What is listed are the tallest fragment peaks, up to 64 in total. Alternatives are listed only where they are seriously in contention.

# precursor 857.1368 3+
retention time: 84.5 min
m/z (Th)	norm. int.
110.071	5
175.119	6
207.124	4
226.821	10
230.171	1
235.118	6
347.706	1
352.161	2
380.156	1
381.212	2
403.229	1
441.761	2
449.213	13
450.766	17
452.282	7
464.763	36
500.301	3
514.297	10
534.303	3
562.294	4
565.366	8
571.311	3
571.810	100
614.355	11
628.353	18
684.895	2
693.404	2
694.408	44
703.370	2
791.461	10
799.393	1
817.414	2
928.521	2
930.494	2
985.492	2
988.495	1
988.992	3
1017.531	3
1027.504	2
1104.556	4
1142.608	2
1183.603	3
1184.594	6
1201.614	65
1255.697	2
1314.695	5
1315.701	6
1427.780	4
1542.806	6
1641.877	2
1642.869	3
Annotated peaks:
- immonium H, 110.071
- y1, 175.119
- PH-CO internal, 207.124
- PH internal, 235.118
- HVD internal, 352.161
- y3, 403.229
- PHVD internal, 449.213
- b1, 452.282
- b5++, 464.763
- b6++, 514.297
- PHVDL internal, 562.294
- b2, 565.366
- b7++, 571.810
- b8++, 628.353
- b9++, 684.895
- b3, 694.408
- y6, 703.370
- b4, 791.461
- y7, 817.414
- b5, 928.521
- y8, 930.494
- y9, 1017.531
- y10, 1104.556
- b7, 1142.608
- y11-H2O, 1183.603
- y11-NH3, 1184.594
- y11, 1201.614
- b8, 1255.697
- y12, 1314.695
- y12 isotope, 1315.701
- y13, 1427.780
- y14, 1542.806
- y15, 1641.877
- y15 isotope, 1642.869
First choice: [+304.2071]-FIEPHVDLIPSSLNNSVLDR 99%
PTMs: a TMTpro tag on the N-terminus
Elemental formula: C109[13C]7H186N28[15N]2O35
Precursor mass error: +0.5 ppm
Cleavages seen: 16 of 19
Residues whose order the peaks leave open: N15-V17, L18-D19

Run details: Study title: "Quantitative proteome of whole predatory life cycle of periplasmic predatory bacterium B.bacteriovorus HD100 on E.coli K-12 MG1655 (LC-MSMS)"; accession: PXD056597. Source organism: Bdellovibrio bacteriovorus HD100. Sample details: strain: HD100 and K-12 MG1655; material: cell pellet; genotype: wild type; medium: Ca/HEPES buffer. The digesting enzyme was trypsin. Analysis was carried out on Orbitrap Fusion Lumos.